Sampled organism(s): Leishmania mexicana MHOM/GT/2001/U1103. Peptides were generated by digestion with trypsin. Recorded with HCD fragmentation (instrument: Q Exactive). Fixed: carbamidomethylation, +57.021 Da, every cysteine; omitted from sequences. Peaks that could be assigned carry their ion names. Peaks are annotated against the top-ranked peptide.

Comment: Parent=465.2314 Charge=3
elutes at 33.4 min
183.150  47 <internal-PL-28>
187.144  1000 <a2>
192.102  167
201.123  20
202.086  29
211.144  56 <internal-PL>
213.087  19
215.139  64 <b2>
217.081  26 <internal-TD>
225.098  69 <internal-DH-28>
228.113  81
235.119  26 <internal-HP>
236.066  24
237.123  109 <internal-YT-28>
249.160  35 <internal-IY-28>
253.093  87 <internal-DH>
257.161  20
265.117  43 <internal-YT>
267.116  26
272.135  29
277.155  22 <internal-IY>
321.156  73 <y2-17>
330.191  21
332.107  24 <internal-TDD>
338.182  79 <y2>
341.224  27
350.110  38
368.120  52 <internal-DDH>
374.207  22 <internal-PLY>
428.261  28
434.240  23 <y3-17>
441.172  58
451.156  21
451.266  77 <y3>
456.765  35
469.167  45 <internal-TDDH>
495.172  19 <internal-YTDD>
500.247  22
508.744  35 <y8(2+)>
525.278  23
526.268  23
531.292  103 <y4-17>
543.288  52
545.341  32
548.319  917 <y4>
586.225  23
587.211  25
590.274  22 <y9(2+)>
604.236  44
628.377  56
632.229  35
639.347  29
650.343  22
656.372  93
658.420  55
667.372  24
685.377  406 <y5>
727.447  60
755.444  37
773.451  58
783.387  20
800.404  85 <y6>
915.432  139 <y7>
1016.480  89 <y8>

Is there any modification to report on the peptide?
No.

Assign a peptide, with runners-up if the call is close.
TIYTDDHPLYR
Probability correct: 99%
Likely co-fragmented peptide: RDLASLVR/2 at m/z 465.28, with 272.135 is b2, 543.288 is b5, 545.341 is y5, 656.372 is b6, 658.420 is y6, 755.444 is b7, 773.451 is y7